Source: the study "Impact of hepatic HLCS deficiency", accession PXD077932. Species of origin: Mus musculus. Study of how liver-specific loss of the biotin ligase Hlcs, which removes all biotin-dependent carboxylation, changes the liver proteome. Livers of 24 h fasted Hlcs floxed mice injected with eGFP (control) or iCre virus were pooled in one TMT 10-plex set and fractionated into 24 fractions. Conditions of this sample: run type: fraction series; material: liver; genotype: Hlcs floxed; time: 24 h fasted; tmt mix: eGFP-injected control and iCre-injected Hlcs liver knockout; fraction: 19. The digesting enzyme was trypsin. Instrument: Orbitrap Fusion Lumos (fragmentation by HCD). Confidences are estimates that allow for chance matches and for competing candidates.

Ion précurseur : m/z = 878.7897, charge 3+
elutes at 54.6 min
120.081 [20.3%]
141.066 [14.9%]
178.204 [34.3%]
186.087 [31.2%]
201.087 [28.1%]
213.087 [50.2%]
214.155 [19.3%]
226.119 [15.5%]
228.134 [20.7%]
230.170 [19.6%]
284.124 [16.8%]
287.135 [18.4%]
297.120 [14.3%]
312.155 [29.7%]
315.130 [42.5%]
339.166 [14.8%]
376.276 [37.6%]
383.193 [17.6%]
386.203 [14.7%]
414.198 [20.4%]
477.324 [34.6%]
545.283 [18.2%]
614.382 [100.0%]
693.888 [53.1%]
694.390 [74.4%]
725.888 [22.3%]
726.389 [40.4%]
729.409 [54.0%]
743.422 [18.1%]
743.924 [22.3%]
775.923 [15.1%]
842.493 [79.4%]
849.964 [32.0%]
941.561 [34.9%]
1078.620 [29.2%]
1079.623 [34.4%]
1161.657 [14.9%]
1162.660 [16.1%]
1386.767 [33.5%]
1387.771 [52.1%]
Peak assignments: F immonium (120.081); b3 (186.087); int. AE (201.087); int. PD (213.087); int. PQ (226.119); int. VQ (228.134); whole tag (230.170); int. APD (284.124); a4 (287.135); b4-H2O (297.120); int. PDV (312.155); b4 (315.130); y1 (376.276); int. APDV (383.193); a5 (386.203); b5 (414.198); y2 (477.324); y3 (614.382); y10-CH4SO++ (693.888); y10-CH4SO++ isotope (694.390); y10++ (725.888); y4 (729.409); y5 (842.493); y6 (941.561); y7 (1078.620); y7 isotope (1079.623); y8-CH4SO (1161.657); y8-CH4SO isotope (1162.660); y10-CH4SO (1386.767); y10-CH4SO isotope (1387.771)
Proposed sequence: GGAEVQIFAPDVPQM[Oxidation]HVIDHTK[TMT6plex]
Assignment confidence: strong, 95%
Not ruled out: none
Modifications: oxidation on M15 and a TMT 6/10/11-plex tag on K22
Molecular formula: C114[13C]4H185N30[15N]O35S
Monoisotopic mass: 2633.3475 Da
Precursor mass error: -0.1 ppm
Backbone bonds with an ion: 11 of 21
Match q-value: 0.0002